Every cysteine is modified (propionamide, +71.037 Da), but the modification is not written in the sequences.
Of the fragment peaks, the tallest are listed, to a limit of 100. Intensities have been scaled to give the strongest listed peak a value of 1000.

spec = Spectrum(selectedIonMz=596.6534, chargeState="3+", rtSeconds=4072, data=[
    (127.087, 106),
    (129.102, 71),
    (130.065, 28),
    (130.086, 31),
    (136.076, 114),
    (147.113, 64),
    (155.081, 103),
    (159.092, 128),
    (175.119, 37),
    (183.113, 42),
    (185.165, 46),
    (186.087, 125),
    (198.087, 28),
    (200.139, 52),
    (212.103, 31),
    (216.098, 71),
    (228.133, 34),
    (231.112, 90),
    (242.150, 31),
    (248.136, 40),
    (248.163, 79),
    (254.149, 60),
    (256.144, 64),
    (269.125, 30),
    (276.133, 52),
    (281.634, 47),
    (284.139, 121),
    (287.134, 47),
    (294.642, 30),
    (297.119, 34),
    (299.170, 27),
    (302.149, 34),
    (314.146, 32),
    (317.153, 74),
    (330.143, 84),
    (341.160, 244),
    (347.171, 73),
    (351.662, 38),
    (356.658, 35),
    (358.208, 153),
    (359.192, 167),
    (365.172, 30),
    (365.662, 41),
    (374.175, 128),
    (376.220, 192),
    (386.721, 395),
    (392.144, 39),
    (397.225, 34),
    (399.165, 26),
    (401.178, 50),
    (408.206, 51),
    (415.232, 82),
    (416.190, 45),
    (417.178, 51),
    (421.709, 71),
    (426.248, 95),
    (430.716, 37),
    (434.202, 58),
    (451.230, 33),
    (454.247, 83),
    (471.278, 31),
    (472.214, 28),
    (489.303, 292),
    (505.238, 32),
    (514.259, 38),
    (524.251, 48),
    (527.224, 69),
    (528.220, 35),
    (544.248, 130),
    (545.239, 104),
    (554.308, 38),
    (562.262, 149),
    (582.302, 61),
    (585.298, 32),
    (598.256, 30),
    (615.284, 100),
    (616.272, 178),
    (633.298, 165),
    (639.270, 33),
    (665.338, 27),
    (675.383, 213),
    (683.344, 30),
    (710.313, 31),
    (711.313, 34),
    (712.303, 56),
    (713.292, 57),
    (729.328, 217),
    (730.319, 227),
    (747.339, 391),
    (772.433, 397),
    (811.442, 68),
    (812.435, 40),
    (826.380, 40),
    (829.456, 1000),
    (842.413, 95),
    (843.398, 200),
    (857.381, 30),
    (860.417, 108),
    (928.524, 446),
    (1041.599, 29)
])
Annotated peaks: 147.113 (y1 +K) | 248.163 (y2 +T) | 376.220 (y3 +Q) | 489.303 (y4 +I) | 675.383 (y5 +W) | 772.433 (y6 +P) | 386.721 (y6++) | 829.456 (y7 +G) | 415.232 (y7++) | 928.524 (y8 +V) | 1041.599 (y9 +I) | 276.133 (b2 +QF) | 347.171 (b3 +A) | 434.202 (b4 +S) | 562.262 (b5 +Q) | 633.298 (b6 +A) | 747.339 (b7 +N) | 860.417 (b8 +I) | 129.102 (y1-H2O) | 130.086 (y1-NH3) | 358.208 (y3-H2O) | 359.192 (y3-NH3) | 811.442 (y7-H2O) | 812.435 (y7-NH3) | 330.143 (b3-NH3) | 416.190 (b4-H2O) | 417.178 (b4-NH3) | 544.248 (b5-H2O) | 545.239 (b5-NH3) | 615.284 (b6-H2O) | 616.272 (b6-NH3) | 729.328 (b7-H2O) | 730.319 (b7-NH3) | 842.413 (b8-H2O) | 843.398 (b8-NH3) | 248.136 (a2) | 127.087 (internal-GP-CO) | 155.081 (internal-GP) | 186.087 (internal-AN) | 198.087 (internal-SQ-H2O) | 200.139 (internal-NI-CO) | 216.098 (internal-SQ) | 228.133 (internal-NI) | 242.150 (internal-IQ) | 254.149 (internal-VGP) | 256.144 (internal-PW-CO) | 269.125 (internal-ASQ-H2O) | 284.139 (internal-PW) | 287.134 (internal-ASQ) | 299.170 (internal-ANI) | 314.146 (internal-QAN) | 341.160 (internal-GPW) | 397.225 (internal-PWI) | 401.178 (internal-SQAN) | 454.247 (internal-GPWI) | 159.092 (W immonium)
ID: QFASQANIVGPWIQTK (almost certain, 99%)
Modifications: none
Protein match: Alpha-actinin-4 (ACTN4, A5D7D1)
Location: 653-668
Taxon: Bos taurus
Observed mass: 1786.938 Da
Order not shown by the fragments: Q1-F2

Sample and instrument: The origin of the sample is Bos taurus. The sample: strain: German Holstein; material: kidney cortex and medulla; medium: total mixed ration, 15% crude protein. Proteolysis was carried out with trypsin. Data acquired on Q Exactive HF.